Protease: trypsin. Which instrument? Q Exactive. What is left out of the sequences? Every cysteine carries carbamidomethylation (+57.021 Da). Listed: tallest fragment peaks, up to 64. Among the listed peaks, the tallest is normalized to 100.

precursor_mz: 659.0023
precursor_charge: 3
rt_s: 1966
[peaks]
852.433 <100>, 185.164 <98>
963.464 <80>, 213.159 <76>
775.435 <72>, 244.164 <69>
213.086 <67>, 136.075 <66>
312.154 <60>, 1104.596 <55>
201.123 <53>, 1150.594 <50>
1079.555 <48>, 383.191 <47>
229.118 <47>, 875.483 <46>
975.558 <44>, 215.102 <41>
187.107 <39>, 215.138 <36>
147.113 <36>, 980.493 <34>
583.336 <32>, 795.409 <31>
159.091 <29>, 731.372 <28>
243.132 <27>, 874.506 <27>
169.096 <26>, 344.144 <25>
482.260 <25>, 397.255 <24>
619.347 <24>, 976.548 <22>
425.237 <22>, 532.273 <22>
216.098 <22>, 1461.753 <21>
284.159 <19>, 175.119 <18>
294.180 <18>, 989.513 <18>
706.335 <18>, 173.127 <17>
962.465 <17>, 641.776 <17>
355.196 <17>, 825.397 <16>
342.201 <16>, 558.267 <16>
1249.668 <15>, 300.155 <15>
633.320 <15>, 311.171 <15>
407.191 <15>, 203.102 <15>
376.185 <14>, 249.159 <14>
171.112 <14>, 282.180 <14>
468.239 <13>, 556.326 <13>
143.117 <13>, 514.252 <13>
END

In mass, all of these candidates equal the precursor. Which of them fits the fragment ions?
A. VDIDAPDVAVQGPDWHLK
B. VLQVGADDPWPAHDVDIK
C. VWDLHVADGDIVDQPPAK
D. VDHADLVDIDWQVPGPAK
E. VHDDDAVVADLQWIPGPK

Answer: A
Per candidate, the matched b and y ions number 14 for A, 2 for B, 3 for C, 2 for D and 2 for E.

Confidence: confident
Ions assigned:
y7 852.43
y8-17 963.46
int. PDV 312.15
y10 1150.59
y9 1079.56
int. APDV 383.19
b2 215.10
a2 187.11
y1 147.11
y8 980.49
y4 583.34
y6 795.41
immonium W 159.09
y13^2+ 731.37
int. DID 344.14
int. PDVAV 482.26
y3 397.26
y13 1461.75
b8 825.40
y11 1249.67
int. IDA 300.16
b5 514.25